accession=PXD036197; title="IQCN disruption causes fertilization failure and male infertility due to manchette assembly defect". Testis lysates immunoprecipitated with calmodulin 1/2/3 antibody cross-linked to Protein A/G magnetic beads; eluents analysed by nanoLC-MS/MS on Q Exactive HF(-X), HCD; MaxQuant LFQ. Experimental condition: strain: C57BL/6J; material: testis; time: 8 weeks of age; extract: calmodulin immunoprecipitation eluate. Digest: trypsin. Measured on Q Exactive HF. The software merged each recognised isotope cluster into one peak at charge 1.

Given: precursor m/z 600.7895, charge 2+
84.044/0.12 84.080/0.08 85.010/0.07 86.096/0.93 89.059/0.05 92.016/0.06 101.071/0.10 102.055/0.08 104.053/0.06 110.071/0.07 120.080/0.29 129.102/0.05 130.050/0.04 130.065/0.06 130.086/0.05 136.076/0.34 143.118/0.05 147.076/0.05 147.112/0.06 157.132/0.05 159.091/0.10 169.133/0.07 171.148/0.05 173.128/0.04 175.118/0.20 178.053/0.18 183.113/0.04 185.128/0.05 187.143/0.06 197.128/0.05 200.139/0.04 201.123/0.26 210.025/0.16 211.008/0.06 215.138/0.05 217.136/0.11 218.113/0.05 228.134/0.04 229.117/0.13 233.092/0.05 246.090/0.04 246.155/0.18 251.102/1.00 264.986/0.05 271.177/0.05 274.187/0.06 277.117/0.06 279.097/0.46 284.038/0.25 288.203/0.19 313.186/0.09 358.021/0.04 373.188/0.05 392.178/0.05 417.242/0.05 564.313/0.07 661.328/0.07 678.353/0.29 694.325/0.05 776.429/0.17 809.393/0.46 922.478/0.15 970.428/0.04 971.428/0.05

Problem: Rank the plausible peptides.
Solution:
* DYIMNFEIR, confident, 99%

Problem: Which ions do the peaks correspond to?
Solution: 84.04 Imm-E-H2O, 86.10 Imm-L/I, 102.06 Imm-E, 104.05 Imm-M, 120.08 Imm-F, 136.08 Imm-Y, 175.12 y1, 246.09 int MN, 251.10 a2, 271.18 y2-NH3, 277.12 int FE, 279.10 b2, 288.20 y2, 392.18 b3, 417.24 y3, 564.31 y4, 661.33 y5-NH3, 678.35 y5, 809.39 y6, 922.48 y7

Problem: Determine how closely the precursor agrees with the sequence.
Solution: Taking 600.7895 as the calculated m/z, the error equals 0.0 ppm.

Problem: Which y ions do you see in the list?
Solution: y1, y2, y3, y4, y5, y6 and y7.

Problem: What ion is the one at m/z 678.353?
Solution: m/z 678.353 is assigned as y5, that is, the last 5 residues (NFEIR), charge 1+.

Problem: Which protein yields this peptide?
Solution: WD repeat-containing protein 35 (Wdr35, Q8BND3), residues 661 to 669.